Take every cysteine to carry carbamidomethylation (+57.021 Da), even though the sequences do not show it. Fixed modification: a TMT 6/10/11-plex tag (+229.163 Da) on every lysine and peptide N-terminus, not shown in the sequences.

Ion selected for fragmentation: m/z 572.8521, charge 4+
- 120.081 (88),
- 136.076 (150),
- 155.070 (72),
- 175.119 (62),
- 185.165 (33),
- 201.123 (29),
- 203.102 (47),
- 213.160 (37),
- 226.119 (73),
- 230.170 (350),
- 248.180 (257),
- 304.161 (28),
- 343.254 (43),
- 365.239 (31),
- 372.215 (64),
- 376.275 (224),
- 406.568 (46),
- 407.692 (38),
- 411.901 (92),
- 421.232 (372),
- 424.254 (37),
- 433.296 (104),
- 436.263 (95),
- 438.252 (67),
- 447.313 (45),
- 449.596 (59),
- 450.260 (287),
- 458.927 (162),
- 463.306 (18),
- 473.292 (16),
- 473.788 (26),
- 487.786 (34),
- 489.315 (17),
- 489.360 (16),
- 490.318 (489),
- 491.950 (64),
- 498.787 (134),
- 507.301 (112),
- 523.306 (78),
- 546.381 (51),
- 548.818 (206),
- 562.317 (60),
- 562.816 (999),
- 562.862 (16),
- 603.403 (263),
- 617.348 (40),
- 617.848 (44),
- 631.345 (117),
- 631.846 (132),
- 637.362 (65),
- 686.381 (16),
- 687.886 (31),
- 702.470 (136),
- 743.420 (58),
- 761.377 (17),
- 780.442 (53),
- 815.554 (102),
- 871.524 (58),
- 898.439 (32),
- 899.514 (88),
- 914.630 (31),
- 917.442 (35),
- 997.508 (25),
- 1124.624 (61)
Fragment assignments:
* 185.165 = internal-LV-CO
* 213.160 = internal-LV
* 226.119 = internal-PQ
* 230.170 = tag ion
* 372.215 = b4++
* 376.275 = y1+
* 421.232 = b9+++
* 433.296 = y2+
* 450.260 = b6++
* 458.927 = b10+++
* 463.306 = internal-HLVL
* 473.292 = y3-NH3+
* 490.318 = y3+
* 491.950 = b11+++
* 498.787 = b7++
* 562.816 = b8++
* 603.403 = y4+
* 631.345 = b9++
* 631.846 = b9++ M+1
* 687.886 = b10++
* 702.470 = y5+
* 743.420 = b4+
* 815.554 = y6+
* 871.524 = a6+
* 899.514 = b6+
* 914.630 = y7+
* 1124.624 = b8+
Suggested sequence: RIEDGVPQHLVLVLGGK, 98%
Molecular formula: C98[13C]8H180N26[15N]2O27
Calculated mass: 2287.3782 Da
Intensity explained: 67%
Bond coverage: 12 of 16
From protein: Collagen alpha-3(VI) chain (COL6A3, P12111)
Position in protein: 1535-1551
Taxon: Homo sapiens
Measured neutral mass: 2287.379 Da
Cleavage: one end was not made by the enzyme
Order not fixed by the main ion series: R1-D4, G5-V6

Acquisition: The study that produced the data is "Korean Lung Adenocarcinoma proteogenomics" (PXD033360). The sample material stems from Homo sapiens. The sample: material: lung tissue; clinical group: never-smoker lung adenocarcinoma without EGFR or ALK alteration; extract: tryptic peptides, high-pH reversed-phase fraction, global proteome; fraction: 17. Protease for the digest: trypsin. Precursors were fragmented using HCD; instrument: Q Exactive.